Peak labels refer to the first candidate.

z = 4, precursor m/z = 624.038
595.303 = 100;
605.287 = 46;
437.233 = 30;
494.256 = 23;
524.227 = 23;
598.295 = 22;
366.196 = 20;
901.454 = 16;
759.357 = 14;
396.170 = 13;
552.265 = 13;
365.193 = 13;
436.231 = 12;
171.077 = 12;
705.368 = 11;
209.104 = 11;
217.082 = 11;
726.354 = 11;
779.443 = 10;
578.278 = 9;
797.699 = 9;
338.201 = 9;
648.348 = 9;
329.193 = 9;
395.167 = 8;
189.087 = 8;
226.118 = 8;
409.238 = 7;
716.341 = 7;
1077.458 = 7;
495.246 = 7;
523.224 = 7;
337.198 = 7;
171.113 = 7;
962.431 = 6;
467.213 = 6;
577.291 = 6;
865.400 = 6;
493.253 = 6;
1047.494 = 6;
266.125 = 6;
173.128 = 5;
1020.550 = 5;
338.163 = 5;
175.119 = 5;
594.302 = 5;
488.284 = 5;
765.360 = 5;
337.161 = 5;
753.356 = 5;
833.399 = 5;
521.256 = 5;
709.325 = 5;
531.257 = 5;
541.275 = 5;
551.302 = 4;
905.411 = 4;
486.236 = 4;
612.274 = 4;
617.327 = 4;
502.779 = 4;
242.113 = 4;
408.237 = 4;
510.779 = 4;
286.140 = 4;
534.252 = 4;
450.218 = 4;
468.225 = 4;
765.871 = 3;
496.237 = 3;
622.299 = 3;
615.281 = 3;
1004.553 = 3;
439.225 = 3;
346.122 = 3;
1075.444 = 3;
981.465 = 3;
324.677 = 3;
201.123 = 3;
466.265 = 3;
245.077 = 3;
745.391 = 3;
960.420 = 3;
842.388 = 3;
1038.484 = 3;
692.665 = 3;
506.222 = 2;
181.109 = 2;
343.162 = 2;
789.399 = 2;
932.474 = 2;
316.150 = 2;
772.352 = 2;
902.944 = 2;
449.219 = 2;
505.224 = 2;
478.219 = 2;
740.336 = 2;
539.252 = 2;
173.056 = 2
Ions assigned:
- y1 +R, 175.119
- y5, 648.348
- y5^2, 324.677
- y6 +G, 705.368
- y7 +C(cam), 865.400
- y15^2, 901.454
- y16^2 +C(cam), 981.465
- y17^2 +N, 1038.484
- y17^3, 692.665
- y18^3 +A, 716.341
- y19^3 +E, 759.357
- y20^3 +D, 797.699
- b2 +TD, 217.082
- b3 +E, 346.122
- b12^3, 467.213
- b17-H2O^2, 962.431
- b19-NH3^2, 1077.458
- a2, 189.087
Peptide matches:
1. TDEANC(cam)PTKRPEEVC(cam)GPTQFR picked at isotope +1 | 90%
Modified residues: carbamidomethylation on C6 and carbamidomethylation on C15 | Elemental formula: C102H162N32O37S2 | Bonds covered: 11 of 20 | Protein match: Basement membrane-specific heparan sulfate proteoglycan core protein (HSPG2, P98160) | Residues: 354-374 | Protein's organism: Homo sapiens | Neutral mass: 2492.123 Da (M+1 peak) | Order taken from the database: P7-E12, E13-V14, P17-F20

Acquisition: Organism: Homo sapiens. Sample conditions: material: lung tissue; clinical group: adjacent non-malignant lung tissue; method: nanoLC-MS/MS, Q Exactive Plus, data-dependent, label-free. Proteolysis was carried out with trypsin. MS2 fragmentation method: HCD.